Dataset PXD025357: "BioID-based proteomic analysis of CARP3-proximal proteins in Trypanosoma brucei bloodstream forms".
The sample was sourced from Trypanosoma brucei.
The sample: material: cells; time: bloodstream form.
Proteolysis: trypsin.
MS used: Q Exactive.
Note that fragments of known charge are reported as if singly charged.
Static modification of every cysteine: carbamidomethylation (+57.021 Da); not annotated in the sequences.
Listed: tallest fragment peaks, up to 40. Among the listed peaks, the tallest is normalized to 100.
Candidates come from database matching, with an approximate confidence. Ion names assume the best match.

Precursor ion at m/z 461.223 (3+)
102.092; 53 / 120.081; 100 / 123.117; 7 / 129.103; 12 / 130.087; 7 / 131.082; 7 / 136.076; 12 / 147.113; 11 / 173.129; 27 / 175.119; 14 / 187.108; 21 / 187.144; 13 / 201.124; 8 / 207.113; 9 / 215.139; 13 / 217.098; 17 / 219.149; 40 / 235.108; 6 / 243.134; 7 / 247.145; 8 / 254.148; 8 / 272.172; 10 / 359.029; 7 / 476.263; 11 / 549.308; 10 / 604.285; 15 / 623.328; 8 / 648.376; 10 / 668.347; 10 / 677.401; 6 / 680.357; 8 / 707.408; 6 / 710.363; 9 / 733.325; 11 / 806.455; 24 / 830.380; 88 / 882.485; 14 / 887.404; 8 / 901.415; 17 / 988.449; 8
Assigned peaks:
imm. F: 120.08
imm. Y: 136.08
y1: 175.12
internal FS-CO: 207.11
internal FS-H2O: 217.10
a2: 219.15
internal FS: 235.11
b2: 247.15
y4: 604.29
y5: 733.33
y6: 830.38
y7: 901.42
y8: 988.45
Suggested sequence: FVFSAPEYHER
Confidence: 99%
Modified residues: none
Molecular formula: C65H88N16O18
Intensity explained: 51%
Backbone bonds with an ion: 7 of 10
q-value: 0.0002
From protein: Retrotransposon hot spot (RHS) protein, putative retrotransposon hot spot protein 4 (RHS4), putative (TB927.1.120, Q8IFI8)
Position in protein: 501-511
Protein's organism: Trypanosoma brucei
Neutral mass: 1380.647 Da